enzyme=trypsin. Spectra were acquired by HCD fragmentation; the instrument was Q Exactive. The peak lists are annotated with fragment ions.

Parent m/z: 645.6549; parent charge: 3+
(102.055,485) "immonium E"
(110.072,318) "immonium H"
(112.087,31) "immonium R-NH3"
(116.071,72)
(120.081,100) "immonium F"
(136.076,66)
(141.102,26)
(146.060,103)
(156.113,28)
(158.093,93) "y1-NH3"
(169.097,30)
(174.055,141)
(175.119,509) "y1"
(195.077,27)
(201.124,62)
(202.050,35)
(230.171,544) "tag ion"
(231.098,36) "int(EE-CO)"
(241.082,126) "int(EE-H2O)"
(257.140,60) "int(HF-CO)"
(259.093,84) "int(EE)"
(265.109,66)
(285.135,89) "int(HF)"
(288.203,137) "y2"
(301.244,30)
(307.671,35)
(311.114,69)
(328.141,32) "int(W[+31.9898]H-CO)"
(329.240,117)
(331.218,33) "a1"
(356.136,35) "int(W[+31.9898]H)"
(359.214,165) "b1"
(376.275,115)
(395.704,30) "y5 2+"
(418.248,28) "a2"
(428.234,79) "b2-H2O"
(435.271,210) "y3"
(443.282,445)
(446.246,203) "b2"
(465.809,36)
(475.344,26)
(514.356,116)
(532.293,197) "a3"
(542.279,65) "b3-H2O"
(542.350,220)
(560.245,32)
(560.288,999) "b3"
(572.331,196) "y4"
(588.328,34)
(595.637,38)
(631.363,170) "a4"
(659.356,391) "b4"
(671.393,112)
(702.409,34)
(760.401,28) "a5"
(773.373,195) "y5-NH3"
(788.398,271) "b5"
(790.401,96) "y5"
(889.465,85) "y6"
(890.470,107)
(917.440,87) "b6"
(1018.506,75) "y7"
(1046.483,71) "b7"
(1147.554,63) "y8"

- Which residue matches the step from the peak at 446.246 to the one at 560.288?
  gap=114.042; residue=asparagine (N); residue mass=114.043

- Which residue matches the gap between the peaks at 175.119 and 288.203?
  The peaks are 113.084 apart, matching leucine or isoleucine (L/I) with residue mass 113.084.

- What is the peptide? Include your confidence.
  [+229.1629]-ESNVEEEVW[+31.9898]HFLR
How sure: good, 90%

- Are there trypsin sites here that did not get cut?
  The peptide contains none.

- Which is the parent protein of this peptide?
  Inorganic pyrophosphatase 2, mitochondrial (Ppa2, Q91VM9), residues 317 to 329.